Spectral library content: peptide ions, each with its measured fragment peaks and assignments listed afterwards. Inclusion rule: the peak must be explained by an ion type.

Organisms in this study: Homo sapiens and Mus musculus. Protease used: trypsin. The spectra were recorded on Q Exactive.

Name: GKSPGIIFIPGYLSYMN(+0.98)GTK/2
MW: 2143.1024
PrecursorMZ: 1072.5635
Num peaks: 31
155.081 7 internal PG
183.149 16 internal IP-CO
185.092 6 internal SP
186.123 11 b2
211.143 20 internal IP
242.112 5 internal SPG
255.144 5 b3-H2O
268.165 16 internal PGI
273.155 7 b3
305.181 14 y3
355.196 10 internal SPGI
381.249 12 internal PGII
420.208 17 y4
522.302 7 b6-H2O
528.316 18 internal PGIIF
540.312 11 b6
551.247 10 y5
641.400 12 internal PGIIFI
653.398 9 b7
714.313 6 y6
800.467 9 b8
801.341 10 y7
885.548 3 a9
913.549 18 b9
1134.514 5 y10
1213.551 11 y11-H2O
1231.562 100 y11
1344.642 14 y12
1491.713 22 y13
1604.797 17 y14
1871.966 4 y17
Match confidence: near certain

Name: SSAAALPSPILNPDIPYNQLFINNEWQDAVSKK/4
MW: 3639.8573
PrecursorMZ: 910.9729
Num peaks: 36
299.134 15 b4-H2O
317.144 24 b4
326.171 16 internal PDI
362.238 23 y3
370.171 37 b5-H2O
375.164 15 internal PYN
388.181 50 b5
395.229 28 internal LPSP
438.273 17 internal PILN
473.272 11 a6
483.256 26 b6-H2O
501.266 37 b6
508.313 31 internal PSPIL
532.346 19 y5
616.308 22 internal PYNQL
622.353 41 internal PSPILN
647.370 13 y6
732.036 13 y18^3
775.428 18 y7
877.478 33 b10-H2O
895.488 16 b10
961.507 18 y8
1089.037 15 y18-NH3^2
1089.539 24 y18-NH3^2+i
1097.548 100 y18^2
1154.097 14 y19^2
1154.593 24 y19^2+i
1204.590 18 y10
1251.618 17 y21-NH3^2
1260.137 59 y21^2
1317.657 17 b14-NH3
1318.637 47 y11
1431.719 33 y12
1578.791 44 y13
1691.877 13 y14
1692.873 16 y14+i
Match confidence: near certain

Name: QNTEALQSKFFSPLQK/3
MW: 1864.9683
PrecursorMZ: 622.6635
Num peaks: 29
129.102 100 y1-H2O
130.086 17 y1-NH3
147.112 28 y1
216.134 14 internal SK
225.097 20 b2-H2O
226.082 35 b2-NH3
257.159 18 y2-H2O
258.144 29 y2-NH3
275.172 26 y2
302.134 17 internal TEA
327.130 28 b3-NH3
339.201 18 internal PLQ
456.172 19 b4-NH3
485.304 65 y4
526.225 15 b5-H2O
572.342 41 y5
596.823 28 y10-NH3^2
616.661 38 parent-H2O^3
639.315 15 b6-H2O
661.882 21 y11^2
697.395 55 y12^2
719.409 35 y6
752.899 15 y13-H2O^2
761.917 21 y13^2
767.366 22 b7-H2O
866.477 48 y7
994.557 21 y8
1081.606 29 y9
1209.656 23 y10
Match confidence: near certain

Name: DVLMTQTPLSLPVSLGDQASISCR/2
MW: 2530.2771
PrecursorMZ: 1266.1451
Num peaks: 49
175.118 3 y1
187.107 3 a2
212.102 3 internal TQ-H2O
215.102 12 b2
230.112 7 internal TQ
233.094 2 internal MT
245.131 2 internal LM
278.127 2 y2
298.174 2 internal PLS
328.186 30 b3
331.159 8 internal TQT
346.177 2 internal LMT
361.152 4 internal MTQ
365.158 13 y3
459.225 9 b4
462.199 5 internal MTQT
478.242 4 y4
542.261 5 b5-H2O
560.273 9 b5
565.275 8 y5
636.309 5 y6
670.319 4 b6-H2O
688.331 4 b6
764.369 17 y7
771.367 11 b7-H2O
789.377 21 b7
871.956 3 y17^2
872.456 6 y17^2+i
879.393 2 y8
936.416 17 y9
981.507 2 b9-H2O
1049.496 6 y10
1068.540 3 b10-H2O
1136.533 16 y11
1181.623 4 b11-H2O
1199.630 2 b11
1235.589 3 y12
1314.639 3 y13-H2O
1332.652 100 y13
1445.736 16 y14
1532.767 15 y15
1645.848 3 y16
1724.889 3 y17-H2O
1725.896 3 y17-H2O+i
1742.905 80 y17
1843.949 18 y18
1954.994 3 y19-NH3
1972.012 4 y19
2073.068 6 y20
Match confidence: near certain